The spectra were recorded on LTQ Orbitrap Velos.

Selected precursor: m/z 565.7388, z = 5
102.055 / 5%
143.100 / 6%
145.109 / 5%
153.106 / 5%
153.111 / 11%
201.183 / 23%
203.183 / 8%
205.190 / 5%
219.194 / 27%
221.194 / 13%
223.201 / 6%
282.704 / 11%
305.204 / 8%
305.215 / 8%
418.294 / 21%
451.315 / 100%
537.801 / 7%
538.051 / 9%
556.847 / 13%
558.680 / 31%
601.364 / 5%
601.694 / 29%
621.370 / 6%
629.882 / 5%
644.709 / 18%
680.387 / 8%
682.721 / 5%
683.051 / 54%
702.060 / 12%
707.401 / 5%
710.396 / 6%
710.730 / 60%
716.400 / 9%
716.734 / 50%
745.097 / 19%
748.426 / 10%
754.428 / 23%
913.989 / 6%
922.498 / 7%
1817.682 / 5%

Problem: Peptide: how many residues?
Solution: 13 residues long.

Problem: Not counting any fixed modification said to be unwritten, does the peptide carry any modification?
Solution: Yes. Mods: an iTRAQ 8-plex tag on the N-terminus, an iTRAQ 8-plex tag on K4, an iTRAQ 8-plex tag on K6 and an iTRAQ 8-plex tag on K13.

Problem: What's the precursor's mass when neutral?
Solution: Evaluating 5 × (m/z − 1.00728) gives 2823.658 Da.

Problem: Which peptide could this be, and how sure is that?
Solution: [iTRAQ8plex]-LFDK[iTRAQ8plex]EK[iTRAQ8plex]EEDTLIK[iTRAQ8plex] (confidence 99%)

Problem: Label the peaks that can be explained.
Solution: 102.055 [imm E] | 282.704 [y2++] | 305.215 [whole tag] | 418.294 [b1] | 451.315 [y1] | 556.847 [b4++] | 558.680 [b6+++] | 601.694 [b7+++] | 621.370 [b5++] | 644.709 [b8+++] | 680.387 [b3] | 683.051 [b9+++] | 716.734 [b10+++] | 754.428 [b11+++]

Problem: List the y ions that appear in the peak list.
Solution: y1 and y2.

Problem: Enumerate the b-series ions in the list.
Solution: b1, b3, b4, b5, b6, b7, b8, b9, b10 and b11.

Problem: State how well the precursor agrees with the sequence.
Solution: Expected m/z 565.7406; deviation -3.3 ppm.